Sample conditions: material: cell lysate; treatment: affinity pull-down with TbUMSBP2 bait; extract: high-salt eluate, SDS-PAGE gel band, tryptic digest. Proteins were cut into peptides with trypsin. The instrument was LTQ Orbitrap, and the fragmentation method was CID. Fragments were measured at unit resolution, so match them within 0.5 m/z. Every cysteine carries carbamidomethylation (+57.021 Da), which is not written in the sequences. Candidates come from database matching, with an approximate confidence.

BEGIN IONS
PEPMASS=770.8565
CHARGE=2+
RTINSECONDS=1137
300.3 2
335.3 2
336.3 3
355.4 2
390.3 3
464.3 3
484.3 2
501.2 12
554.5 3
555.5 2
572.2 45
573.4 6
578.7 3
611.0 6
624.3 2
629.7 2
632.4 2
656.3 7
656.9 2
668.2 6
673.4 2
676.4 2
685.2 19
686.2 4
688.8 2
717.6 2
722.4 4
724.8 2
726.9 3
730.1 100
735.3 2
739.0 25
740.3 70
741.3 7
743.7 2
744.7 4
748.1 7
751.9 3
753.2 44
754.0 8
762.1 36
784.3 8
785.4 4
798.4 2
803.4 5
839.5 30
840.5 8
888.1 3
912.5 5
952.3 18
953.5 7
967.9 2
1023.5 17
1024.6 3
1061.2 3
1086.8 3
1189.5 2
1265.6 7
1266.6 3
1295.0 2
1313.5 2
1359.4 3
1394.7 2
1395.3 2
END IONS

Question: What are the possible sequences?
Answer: QM(ox)NQALVEM(ox)ESTK - almost certain

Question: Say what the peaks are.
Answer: 335.3 is y3 | 464.3 is y4 | 740.3 is y6 | 839.5 is y7 | 952.3 is y8 | 1023.5 is y9 | 390.3 is b3 | 501.2 is b4-NH3 | 572.2 is b5-NH3 | 685.2 is b6-NH3 | 784.3 is b7-NH3 | 1189.5 is b10-NH3 | 762.1 is prec-H2O^2 | 686.2 is b6-NH3+i | 741.3 is y6+i | 785.4 is b7-NH3+i | 840.5 is y7+i | 1024.6 is y9+i

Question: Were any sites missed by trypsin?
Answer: None present.

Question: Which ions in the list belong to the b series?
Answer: b3.